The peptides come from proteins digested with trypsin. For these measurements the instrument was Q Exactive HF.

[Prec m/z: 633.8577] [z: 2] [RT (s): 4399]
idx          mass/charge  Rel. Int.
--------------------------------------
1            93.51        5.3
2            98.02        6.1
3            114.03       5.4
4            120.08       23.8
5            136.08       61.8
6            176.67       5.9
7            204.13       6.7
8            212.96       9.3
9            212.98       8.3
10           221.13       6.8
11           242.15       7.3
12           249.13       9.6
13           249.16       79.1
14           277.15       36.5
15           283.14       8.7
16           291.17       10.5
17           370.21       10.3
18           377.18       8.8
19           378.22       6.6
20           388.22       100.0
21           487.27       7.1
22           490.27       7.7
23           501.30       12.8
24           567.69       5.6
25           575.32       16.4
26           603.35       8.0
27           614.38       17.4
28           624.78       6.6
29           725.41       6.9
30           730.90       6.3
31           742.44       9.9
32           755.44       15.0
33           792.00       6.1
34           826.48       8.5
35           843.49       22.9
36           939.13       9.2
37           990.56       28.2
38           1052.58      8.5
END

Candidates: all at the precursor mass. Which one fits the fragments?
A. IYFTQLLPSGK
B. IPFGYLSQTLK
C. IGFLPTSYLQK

Option A.

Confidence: 0.99
Fragment matches: 204.13 y2, 291.17 y3, 388.22 y4, 501.30 y5, 614.38 y6, 742.44 y7, 843.49 y8, 990.56 y9, 277.15 b2, 370.21 y4-H2O, 242.15 y5-H2O++, 725.41 y7-NH3, 487.27 y9-NH3++, 249.16 a2, 377.18 int. FTQ, 490.27 int. FTQL, 120.08 imm F, 136.08 imm Y